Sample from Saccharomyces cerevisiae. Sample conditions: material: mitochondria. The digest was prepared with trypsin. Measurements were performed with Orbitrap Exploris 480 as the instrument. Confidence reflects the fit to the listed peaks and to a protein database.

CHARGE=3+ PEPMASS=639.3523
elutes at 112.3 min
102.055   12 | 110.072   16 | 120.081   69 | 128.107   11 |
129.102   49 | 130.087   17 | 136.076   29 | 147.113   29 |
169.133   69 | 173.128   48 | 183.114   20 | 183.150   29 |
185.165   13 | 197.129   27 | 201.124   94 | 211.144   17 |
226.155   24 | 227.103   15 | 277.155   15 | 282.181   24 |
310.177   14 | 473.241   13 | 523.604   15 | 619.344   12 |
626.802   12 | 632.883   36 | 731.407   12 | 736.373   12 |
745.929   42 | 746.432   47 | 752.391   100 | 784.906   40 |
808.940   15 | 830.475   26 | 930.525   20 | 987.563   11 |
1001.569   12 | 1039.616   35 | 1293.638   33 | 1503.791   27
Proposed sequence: VTVIPITDKESFIYYK
Chance of being right: 0.90
Other candidates: none in contention
PTMs: none | Chemical formula: C92H142N18O26 | Bonds covered: 7 of 15 | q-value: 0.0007 | Taxon: Saccharomyces cerevisiae | Order taken from the database: V1-T2, P5-I6, T7-I13
Fragment matches: immonium E = 102.055, immonium F = 120.081, y1-H2O+ = 129.102, y1-NH3+ = 130.087, immonium Y = 136.076, y1+ = 147.113, a2+ = 173.128, b2-H2O+ = 183.114, int(IP-CO) = 183.150, b2+ = 201.124, int(IP) = 211.144, int(IY) = 277.155, b3-H2O+ = 282.181, y2+ = 310.177, y3+ = 473.241, y12++ = 752.391, y13++ = 808.940, y10+ = 1293.638, y12+ = 1503.791